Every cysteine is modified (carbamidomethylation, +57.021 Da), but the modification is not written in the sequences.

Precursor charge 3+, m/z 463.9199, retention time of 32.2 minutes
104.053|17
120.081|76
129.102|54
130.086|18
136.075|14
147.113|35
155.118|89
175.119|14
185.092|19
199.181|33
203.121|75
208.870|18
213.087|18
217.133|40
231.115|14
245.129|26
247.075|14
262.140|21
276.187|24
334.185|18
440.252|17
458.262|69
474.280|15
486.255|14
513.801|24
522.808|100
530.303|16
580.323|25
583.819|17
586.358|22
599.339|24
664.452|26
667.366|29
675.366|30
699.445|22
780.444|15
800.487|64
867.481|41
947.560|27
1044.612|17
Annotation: 147.11 -> y1 +K | 262.14 -> y2 +D | 458.26 -> y4 +PV | 586.36 -> y5 +K | 699.45 -> y6 +L | 800.49 -> y7 +T | 947.56 -> y8 +F | 474.28 -> y8^2+ | 1044.61 -> y9 +P | 522.81 -> y9^2+ | 580.32 -> y10^2+ +D | 231.12 -> b2 +VM | 129.10 -> y1-18 | 130.09 -> y1-17 | 440.25 -> y4-18 | 513.80 -> y9-18^2+ | 203.12 -> a2 | 185.09 -> int DP-28 | 213.09 -> int DP | 217.13 -> int PF-28 | 245.13 -> int PF | 247.08 -> int MD | 104.05 -> imm M | 120.08 -> imm F
Peptide call: VMDPFTLKPVDK - 0.99
Calculated monoisotopic mass: 1388.7374 Da
Intensity explained: 66%
Cleavages seen: 9 of 11
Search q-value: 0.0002
Neutral mass: 1388.738 Da

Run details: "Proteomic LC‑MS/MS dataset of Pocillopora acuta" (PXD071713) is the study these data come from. Source species: Pocillopora acuta. Protein digestion was performed with trypsin. Instrument and fragmentation method: Q Exactive HF, HCD.